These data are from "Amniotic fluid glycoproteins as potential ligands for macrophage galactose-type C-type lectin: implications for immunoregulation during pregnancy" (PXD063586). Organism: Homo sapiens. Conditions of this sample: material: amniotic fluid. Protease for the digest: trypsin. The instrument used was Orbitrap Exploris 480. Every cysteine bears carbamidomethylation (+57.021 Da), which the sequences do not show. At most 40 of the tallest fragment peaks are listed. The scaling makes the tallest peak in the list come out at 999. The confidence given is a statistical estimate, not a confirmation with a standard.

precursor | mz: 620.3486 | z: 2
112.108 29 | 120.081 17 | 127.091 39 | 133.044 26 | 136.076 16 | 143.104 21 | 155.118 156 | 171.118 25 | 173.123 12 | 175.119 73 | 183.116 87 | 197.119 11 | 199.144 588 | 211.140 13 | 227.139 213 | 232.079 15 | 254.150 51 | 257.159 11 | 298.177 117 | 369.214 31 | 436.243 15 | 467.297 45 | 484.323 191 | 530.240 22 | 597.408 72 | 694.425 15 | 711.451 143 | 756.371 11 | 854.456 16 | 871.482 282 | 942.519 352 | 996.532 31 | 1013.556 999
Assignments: y1 +R 175.119, y4 +PIV 484.323, y5 +L 597.408, y6 +N 711.451, y7 +C 871.482, y7++ 436.243, y8 +A 942.519, y9 +A 1013.556, b2 +(+26.02)-TV 227.139, b3 +A 298.177, b4 +A 369.214, b7 +CNL 756.371, y2-NH3 257.159, y4-NH3 467.297, y6-NH3 694.425, y7-NH3 854.456, y9-NH3 996.532, a2 199.144, immonium C(cam) 133.044
Candidates, best first:
  (+26.02)-TVAACNLPIVR | likely, 75%
Precursor neutral mass: 1238.683 Da